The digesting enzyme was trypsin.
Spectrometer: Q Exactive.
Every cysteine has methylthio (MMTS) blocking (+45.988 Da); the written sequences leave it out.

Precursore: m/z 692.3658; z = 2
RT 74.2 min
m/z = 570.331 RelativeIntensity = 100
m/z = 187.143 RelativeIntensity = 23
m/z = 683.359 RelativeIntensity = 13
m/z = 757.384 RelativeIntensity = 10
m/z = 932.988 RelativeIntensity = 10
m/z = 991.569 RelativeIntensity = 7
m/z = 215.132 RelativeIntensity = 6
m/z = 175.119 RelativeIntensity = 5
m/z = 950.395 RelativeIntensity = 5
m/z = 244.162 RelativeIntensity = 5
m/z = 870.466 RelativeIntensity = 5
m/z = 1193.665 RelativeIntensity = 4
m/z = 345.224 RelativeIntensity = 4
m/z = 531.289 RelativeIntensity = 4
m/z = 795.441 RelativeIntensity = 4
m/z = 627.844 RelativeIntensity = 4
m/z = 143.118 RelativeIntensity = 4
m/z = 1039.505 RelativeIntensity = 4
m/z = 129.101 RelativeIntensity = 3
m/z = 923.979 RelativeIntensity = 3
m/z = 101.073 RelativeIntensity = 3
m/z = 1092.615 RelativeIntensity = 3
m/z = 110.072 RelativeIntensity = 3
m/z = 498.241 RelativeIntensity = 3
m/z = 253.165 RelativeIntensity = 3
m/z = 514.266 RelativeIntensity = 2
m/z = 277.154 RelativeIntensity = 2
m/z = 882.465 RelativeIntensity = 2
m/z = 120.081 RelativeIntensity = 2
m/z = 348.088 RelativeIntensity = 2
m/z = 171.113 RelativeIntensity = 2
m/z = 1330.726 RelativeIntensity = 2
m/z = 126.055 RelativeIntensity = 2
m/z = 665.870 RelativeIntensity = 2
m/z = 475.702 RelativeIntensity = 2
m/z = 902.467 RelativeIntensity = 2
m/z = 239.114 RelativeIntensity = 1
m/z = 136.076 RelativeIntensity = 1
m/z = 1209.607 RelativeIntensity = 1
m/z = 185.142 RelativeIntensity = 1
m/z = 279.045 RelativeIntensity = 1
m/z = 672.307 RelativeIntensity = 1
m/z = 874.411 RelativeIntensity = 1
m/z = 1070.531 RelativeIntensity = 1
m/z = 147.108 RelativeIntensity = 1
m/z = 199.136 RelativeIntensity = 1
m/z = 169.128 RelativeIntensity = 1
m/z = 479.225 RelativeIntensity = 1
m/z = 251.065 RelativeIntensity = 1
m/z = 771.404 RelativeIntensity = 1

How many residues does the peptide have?
12 residues in total.

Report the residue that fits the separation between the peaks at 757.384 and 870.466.
Subtraction gives 113.082, which matches the residue mass of leucine or isoleucine (L/I) (113.084).

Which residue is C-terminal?
That is arginine (R).

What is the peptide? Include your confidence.
EDLRLPEGELGR
P(correct): 99%

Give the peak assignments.
143.118 [internal LG-CO], 171.113 [internal LG], 175.119 [y1], 345.224 [y3], 514.266 [b4], 531.289 [y5], 570.331 [y10++], 627.844 [y11++], 683.359 [parent-H2O++], 757.384 [y7], 870.466 [y8], 1039.505 [b9], 1209.607 [b11]

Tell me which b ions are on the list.
b4, b9 and b11.

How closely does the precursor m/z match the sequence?
We calculate m/z 692.3650, so the error is +1.2 ppm.

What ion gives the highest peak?
Ion y10++ is the peak at m/z 570.331: the last 10 residues (LRLPEGELGR), charge 2+.

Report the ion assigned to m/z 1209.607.
The peak at m/z 1209.607 is assigned to b11, which represents the first 11 residues (EDLRLPEGELG), charge 1+.